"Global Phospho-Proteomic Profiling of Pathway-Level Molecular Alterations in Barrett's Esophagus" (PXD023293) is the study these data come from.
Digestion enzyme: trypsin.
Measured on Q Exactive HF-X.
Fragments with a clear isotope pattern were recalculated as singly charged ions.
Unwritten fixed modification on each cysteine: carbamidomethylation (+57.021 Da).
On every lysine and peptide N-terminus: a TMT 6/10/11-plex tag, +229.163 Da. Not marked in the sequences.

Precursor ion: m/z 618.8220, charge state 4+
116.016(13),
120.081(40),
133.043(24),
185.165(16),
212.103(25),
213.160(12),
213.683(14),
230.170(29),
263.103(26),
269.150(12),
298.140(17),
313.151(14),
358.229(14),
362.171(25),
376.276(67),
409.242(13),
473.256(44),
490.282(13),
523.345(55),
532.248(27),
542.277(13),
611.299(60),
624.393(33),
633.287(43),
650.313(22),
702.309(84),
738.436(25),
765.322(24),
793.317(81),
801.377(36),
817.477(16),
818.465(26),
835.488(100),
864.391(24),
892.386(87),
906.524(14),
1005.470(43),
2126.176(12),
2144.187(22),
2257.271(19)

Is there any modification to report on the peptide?
None.

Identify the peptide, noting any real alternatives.
1. GADCCVLVFDVTAPNTFK [very high]

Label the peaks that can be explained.
ion	m/z
y5	835.488
b6	892.386
b5	793.317
y1	376.276
y2	523.345
b3	473.256
b7	1005.470
b4	633.287
imm(F)	120.081
y3	624.393
whole tag	230.170
internal FD	263.103
y5-NH3	818.465
y4	738.436
internal VFD	362.171
internal PN	212.103
imm(C(cam))	133.043
a5	765.322
a6	864.391
y5-H2O	817.477
internal VL-CO	185.165
internal PNT	313.151
y6	906.524
b2	358.229
y5-H2O++	409.242
internal VL	213.160

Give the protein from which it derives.
Ras-related protein Rab-7a (RAB7A, P51149), residues 80 to 97.